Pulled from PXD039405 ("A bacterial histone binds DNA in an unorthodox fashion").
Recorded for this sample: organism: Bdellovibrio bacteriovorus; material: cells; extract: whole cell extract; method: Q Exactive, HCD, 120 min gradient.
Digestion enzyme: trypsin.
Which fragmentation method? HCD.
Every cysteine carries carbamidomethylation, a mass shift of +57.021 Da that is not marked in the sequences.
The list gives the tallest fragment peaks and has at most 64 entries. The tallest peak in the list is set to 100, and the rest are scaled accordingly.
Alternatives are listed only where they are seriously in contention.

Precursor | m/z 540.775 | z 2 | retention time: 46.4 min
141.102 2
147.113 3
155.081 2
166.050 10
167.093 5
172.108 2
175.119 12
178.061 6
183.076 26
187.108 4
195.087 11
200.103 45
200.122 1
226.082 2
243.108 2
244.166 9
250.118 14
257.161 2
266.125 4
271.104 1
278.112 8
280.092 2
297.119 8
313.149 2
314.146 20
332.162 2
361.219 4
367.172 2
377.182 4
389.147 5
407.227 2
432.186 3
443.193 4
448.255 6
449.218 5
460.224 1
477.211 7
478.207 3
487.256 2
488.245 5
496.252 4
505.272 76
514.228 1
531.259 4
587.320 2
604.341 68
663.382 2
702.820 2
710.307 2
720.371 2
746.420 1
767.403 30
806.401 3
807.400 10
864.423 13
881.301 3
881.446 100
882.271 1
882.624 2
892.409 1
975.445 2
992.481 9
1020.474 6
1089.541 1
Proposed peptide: AQNYVGSSVR
Probability: 0.99
Chemical formula: C45H73N15O16
Calculated mass: 1079.5360 Da
Matched intensity: 78%
Cleavages seen: 7 of 9
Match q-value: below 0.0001
Protein: Proline--tRNA ligase (proS, Q6MIW2)
Position in protein: 329-338
Observed mass: 1079.535 Da
Order not fixed by the main ion series: A1-Q2, S8-V9
What each peak is: a2 = 172.108 | y1 = 175.119 | b2-NH3 = 183.076 | internal SV = 187.108 | b2 = 200.103 | internal QN = 243.108 | internal NY-CO = 250.118 | y2-NH3 = 257.161 | internal NY = 278.112 | b3-NH3 = 297.119 | b3 = 314.146 | y3 = 361.219 | internal NYV = 377.182 | y4 = 448.255 | b4 = 477.211 | y5-NH3 = 488.245 | y9-H2O++ = 496.252 | y5 = 505.272 | y6-NH3 = 587.320 | y6 = 604.341 | y7 = 767.403 | y8-NH3 = 864.423 | y8 = 881.446 | y9-NH3 = 992.481